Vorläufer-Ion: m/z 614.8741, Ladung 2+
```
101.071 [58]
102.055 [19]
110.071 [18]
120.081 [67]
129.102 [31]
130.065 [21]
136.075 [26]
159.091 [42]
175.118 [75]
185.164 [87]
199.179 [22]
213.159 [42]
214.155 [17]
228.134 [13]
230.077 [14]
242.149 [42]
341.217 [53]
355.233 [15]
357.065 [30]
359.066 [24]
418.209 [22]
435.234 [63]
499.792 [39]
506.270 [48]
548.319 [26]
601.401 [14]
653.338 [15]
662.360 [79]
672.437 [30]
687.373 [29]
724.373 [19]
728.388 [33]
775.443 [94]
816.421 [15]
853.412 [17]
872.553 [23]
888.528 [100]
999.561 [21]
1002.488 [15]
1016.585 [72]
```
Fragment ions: imm. Q (101.071); imm. Y (136.075); y1+ (175.118); a2+ (185.164); b2+ (213.159); internal LQ-CO (214.155); internal LN (228.134); internal LQ (242.149); b3+ (341.217); internal LQL (355.233); y3-NH3+ (418.209); y3+ (435.234); y4+ (548.319); y5+ (662.360); y6+ (775.443); y7+ (888.528); y8-NH3+ (999.561); y8+ (1016.585)
Top candidate: VLQLLNLPYR
Match confidence: secure, 99%
Monoisotopic mass: 1227.7339 Da | Precursor mass error: -0.2 ppm | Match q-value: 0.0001 | Neutral mass: 1227.734 Da

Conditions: The digesting enzyme was trypsin. Instrument = Q Exactive HF.